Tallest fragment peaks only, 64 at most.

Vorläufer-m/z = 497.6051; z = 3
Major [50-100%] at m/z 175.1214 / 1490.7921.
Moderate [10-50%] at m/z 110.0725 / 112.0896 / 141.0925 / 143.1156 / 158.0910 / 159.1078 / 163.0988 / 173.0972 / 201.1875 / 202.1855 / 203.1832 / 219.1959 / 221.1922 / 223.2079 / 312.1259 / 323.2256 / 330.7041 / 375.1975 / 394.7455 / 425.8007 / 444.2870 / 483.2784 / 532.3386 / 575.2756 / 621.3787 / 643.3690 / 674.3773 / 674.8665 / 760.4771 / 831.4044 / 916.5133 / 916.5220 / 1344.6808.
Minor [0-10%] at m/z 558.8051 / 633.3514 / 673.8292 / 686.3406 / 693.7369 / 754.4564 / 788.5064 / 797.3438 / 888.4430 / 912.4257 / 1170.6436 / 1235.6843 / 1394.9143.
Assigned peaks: 175.1214 (y1 +R); 375.1975 (y3 +AE); 575.2756 (y5 +AE); 831.4044 (y7 +QQ); 330.7041 (b3++ +(itraq8)-RAQ); 394.7455 (b4++ +Q); 916.5220 (b5 +Q); 558.8051 (b7++ +AE); 158.0910 (y1-NH3); 1490.7921 (prec)
Likeliest peptide: (itraq8)-RAQQQAEAER
P(correct): 0.95
Other contenders: none found
Chemical formula: C53[13C]7H103N22[15N]O21
Error: +2.1 ppm
Share of listed intensity explained: 36%
Cleavages seen: 5 of 9
Source protein: Plectin (PLEC, Q15149)
Protein positions: 1750-1759
Taxon: Homo sapiens
Residues the ladder does not order: R1-Q3, A6-E7, A8-E9

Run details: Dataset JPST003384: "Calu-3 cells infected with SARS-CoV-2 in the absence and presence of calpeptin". Organism of origin: Homo sapiens. Cell lysate proteins digested and fractionated (apparently cation exchange, CEX fractions); 85 min LC gradient on a TripleTOF 5600. Sample conditions: strain: Calu-3; material: cells. The proteins had been digested by trypsin. Measured on TripleTOF 5600.